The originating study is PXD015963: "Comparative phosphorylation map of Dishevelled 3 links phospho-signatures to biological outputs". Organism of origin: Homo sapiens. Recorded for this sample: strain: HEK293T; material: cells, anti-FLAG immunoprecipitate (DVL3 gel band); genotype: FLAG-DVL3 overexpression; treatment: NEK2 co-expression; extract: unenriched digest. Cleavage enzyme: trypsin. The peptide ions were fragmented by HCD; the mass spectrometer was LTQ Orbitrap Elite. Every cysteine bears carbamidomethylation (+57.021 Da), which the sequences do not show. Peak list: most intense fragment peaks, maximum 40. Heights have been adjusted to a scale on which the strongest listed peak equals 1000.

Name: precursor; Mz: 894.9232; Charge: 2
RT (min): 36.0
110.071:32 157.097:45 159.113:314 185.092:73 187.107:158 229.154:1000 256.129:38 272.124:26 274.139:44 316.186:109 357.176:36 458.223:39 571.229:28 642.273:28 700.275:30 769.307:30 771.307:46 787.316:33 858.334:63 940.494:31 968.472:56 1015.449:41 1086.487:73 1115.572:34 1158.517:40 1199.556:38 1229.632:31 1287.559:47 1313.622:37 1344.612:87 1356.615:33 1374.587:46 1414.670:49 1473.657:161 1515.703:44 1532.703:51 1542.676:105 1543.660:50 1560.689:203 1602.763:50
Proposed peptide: SVSTTNIAGHFNDESPL (confidence 99%)
Modified residues: none; Theoretical neutral mass: 1787.8326 Da; Precursor error: -0.4 ppm; Backbone bonds with an ion: 11 of 16; Source protein: Rho guanine nucleotide exchange factor 2 (ARHGEF2, Q92974); Neutral mass: 1787.832 Da; Termini: one end was not made by the enzyme; Order taken from the database: S1-V2, G9-H10, F11-D13, P16-L17
Fragment annotation:
- 229.154: y2
- 159.113: a2
- 1560.689: b15
- 1473.657: b14
- 187.107: b2
- 316.186: y3
- 1542.676: b15-H2O
- 1344.612: b13
- 185.092: int(SP)
- 1086.487: y10
- 968.472: b10
- 1532.703: a15
- 1602.763: y15
- 1543.660: b15-NH3
- 1414.670: y13
- 157.097: int(SP-CO)
- 1515.703: y14
- 274.139: b3
- 1015.449: y9
- 458.223: b5-H2O
- 1199.556: y11
- 256.129: b3-H2O
- 1313.622: y12
- 357.176: b4-H2O
- 110.071: imm. H